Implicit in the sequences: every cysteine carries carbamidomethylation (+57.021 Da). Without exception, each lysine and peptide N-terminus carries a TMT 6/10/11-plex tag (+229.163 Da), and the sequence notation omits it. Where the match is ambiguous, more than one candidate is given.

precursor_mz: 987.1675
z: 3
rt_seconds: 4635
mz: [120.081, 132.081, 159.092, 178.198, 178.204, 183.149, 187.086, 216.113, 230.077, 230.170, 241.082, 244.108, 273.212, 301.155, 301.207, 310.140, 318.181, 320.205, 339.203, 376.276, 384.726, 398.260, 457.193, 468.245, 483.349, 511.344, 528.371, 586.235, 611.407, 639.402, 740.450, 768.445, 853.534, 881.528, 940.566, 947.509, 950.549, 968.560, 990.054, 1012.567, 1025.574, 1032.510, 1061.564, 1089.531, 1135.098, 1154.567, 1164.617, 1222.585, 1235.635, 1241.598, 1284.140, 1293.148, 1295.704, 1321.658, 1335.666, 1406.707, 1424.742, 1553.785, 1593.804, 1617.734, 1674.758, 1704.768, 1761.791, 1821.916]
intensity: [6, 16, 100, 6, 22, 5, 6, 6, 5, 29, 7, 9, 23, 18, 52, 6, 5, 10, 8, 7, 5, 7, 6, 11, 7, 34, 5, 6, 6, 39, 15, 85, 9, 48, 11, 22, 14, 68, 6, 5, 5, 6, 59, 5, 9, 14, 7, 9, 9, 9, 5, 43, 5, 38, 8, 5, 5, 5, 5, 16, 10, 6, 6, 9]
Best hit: APLQELSPTEEEALRLDFSNN[Deamidated]GWL
ID confidence: 95%
Runners-up: none
Elemental formula: C129[13C]4H204N31[15N]O44
Monoisotopic mass: 2958.4814 Da
Error: -0.2 ppm
Explained intensity: 79%
Cleavages seen: 18 of 23
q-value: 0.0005
Source protein: 4-hydroxy-2-oxoglutarate aldolase, mitochondrial (Hoga1, Q9DCU9)
Taxon: Mus musculus
Precursor neutral mass: 2958.481 Da
Residues whose order the peaks leave open: P8-E10, L16-D17, S19-N20, W23-L24
Fragment annotation:
120.08  immonium F
159.09  immonium W
216.11  int(GW-28)
230.08  int(NN[Deamidated])
230.17  intact tag
244.11  int(GW)
273.21  a1
301.21  b1
318.18  y2
339.20  int(PLQ)
398.26  b2
457.19  int(PTEE)
468.25  int(PLQE)
483.35  a3
511.34  b3
586.24  int(PTEEE)
611.41  a4
639.40  b4
740.45  a5
768.45  b5
853.53  a6
881.53  b6
940.57  a7
947.51  b15^2
950.55  b7-18
968.56  b7
1061.56  b17^2
1135.10  b18^2
1222.59  y10
1235.64  b20^2
1284.14  b21-18^2
1293.15  b21^2
1295.70  b10
1321.66  b22^2
1335.67  y11
1406.71  y12
1424.74  b11
1553.79  b12

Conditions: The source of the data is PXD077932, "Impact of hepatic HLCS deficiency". Organism of origin: Mus musculus. Experimental condition: run type: fraction series; material: liver; genotype: Hlcs floxed; time: 24 h fasted; tmt mix: eGFP-injected control and iCre-injected Hlcs liver knockout; fraction: 14. The protease here was trypsin. Tandem mass spectra were obtained on Orbitrap Fusion Lumos by means of HCD fragmentation.